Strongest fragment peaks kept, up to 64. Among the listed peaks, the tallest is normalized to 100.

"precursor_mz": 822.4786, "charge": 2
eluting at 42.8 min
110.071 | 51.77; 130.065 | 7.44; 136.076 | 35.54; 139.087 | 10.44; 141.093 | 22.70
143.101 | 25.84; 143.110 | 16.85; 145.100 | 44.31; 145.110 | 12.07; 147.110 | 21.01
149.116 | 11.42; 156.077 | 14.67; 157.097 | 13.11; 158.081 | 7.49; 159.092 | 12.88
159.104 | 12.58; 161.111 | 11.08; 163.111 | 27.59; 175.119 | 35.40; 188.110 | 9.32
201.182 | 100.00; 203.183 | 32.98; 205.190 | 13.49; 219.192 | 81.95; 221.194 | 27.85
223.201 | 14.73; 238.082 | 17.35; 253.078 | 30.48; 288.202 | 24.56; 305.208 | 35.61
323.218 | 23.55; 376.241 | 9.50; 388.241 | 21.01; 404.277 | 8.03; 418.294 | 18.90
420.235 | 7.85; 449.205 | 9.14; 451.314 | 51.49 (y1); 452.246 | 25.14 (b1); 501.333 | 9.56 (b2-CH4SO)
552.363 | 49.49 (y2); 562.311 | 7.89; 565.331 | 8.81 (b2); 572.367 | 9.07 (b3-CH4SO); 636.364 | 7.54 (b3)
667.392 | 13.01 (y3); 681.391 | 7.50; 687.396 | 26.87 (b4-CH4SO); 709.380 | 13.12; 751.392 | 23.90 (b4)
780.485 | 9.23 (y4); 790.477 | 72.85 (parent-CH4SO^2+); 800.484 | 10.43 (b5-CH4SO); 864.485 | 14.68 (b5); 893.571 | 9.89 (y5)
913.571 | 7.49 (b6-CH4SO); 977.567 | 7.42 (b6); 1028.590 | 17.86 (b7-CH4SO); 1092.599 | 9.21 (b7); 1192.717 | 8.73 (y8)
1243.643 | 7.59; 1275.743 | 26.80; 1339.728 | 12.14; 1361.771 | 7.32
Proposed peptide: (itraq8)-M(ox)LADIIDTK(itraq8)
Certainty: 99%
Other candidates: n/a
PTMs: an iTRAQ 8-plex tag on the N-terminus, oxidation on M1 and an iTRAQ 8-plex tag on K9; Molecular formula: C58[13C]14H126N16[15N]2O22S; Monoisotopic mass: 1642.9425 Da; Share of listed intensity explained: 29%; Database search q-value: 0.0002; Taxon: Penaeus vannamei; Measured neutral mass: 1642.943 Da; Order not shown by the fragments: none

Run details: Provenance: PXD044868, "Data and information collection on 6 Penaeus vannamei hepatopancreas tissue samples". Sample organism: Penaeus vannamei. Sample details: material: hepatopancreas; treatment: white spot syndrome virus infection; time: 12 h post infection. The proteins had been digested by trypsin. The instrument used was Q Exactive HF.